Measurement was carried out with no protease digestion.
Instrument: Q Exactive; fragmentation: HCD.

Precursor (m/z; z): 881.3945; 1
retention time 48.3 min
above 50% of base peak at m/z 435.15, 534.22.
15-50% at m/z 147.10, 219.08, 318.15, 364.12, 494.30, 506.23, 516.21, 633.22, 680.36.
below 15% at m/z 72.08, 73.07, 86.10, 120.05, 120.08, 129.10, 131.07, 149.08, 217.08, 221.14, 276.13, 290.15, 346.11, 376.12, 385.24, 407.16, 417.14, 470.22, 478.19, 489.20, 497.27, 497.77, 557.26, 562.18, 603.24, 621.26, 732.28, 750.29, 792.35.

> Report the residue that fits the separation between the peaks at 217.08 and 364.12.
The match is methionine (M) with oxidation: gap 147.04, residue mass 147.04.

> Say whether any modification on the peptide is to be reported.
Yes, the peptide carries oxidation on M3.

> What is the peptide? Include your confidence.
SEM[+15.9949]AVSEL
Conf.: firm

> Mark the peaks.
V immonium: 72.08
L/I immonium: 86.10
b2: 217.08
internal-M[+15.9949]A: 219.08
internal-M[+15.9949]AV: 318.15
b3: 364.12
a4: 407.16
b4-H2O: 417.14
b4: 435.15
b5-CH4SO: 470.22
a5: 506.23
b5-H2O: 516.21
b5: 534.22
b6-CH4SO: 557.26
b6-H2O: 603.24
b6: 621.26
b7-H2O: 732.28
b7: 750.29

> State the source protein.
Splicing factor 3B subunit 3 (SF3B3, Q15393), residues 445 to 452.